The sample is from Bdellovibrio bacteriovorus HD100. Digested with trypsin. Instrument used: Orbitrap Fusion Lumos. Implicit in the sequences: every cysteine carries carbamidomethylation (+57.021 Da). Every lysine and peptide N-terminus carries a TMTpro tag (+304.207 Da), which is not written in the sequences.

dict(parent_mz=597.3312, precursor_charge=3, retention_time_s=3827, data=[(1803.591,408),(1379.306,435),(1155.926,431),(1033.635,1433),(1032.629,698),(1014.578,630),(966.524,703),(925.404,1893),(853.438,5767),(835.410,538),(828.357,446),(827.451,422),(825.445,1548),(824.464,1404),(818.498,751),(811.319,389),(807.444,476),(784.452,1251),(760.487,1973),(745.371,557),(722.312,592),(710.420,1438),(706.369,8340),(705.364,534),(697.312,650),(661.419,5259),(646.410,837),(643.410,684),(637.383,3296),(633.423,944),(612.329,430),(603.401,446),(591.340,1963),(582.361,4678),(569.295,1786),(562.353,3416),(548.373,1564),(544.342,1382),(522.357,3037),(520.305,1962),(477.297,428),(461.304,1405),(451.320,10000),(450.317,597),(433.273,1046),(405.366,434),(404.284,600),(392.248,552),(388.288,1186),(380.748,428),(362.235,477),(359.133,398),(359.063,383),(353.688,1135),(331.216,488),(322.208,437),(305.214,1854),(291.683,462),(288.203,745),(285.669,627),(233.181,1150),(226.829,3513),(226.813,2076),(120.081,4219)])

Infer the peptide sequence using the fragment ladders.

A neutral mass of 1788.972 Da follows from the precursor at m/z 597.3312 with charge 3+.

y ions, from the C-terminus, starting at water plus a proton (19.018):
y1 451.320: +432.302 = K(+304.21)
y2 582.361: +131.041 = M
y ion 710.420: +128.059 = a gap that fits Q, or A + G (order open)
y ion 824.464: +114.044 = N
Whole peptide (MH+) minus the last y ion: 965.52 = an open gap

b ladder as read from the N-terminus, with a proton (1.007) as the base:
b1 392.248: +391.241 = S with the terminal +304.21
b2 520.305: +128.057 = Q
b3 591.340: +71.035 = A
b4 706.369: +115.029 = D
b5 853.438: +147.069 = F
b6 966.524: +113.086 = L/I

That gives SQADFLN<gap 128.059>MK; these steps do not settle the rest. L = Leu or Ile.

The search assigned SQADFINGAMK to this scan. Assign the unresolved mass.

GA accounts for the 128.059 gap (calc. 128.059).
Peptide mass: 1788.969 Da (calculated).

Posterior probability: 0.99
Interpreted peaks:
imm F: 120.081
y2^2+: 291.683
tag ion: 305.214
b1: 392.248
y1: 451.320
b2: 520.305
y2: 582.361
b3: 591.340
b4: 706.369
y4: 710.420
y5-17: 807.444
y5: 824.464
a5: 825.445
b5: 853.438
b6: 966.524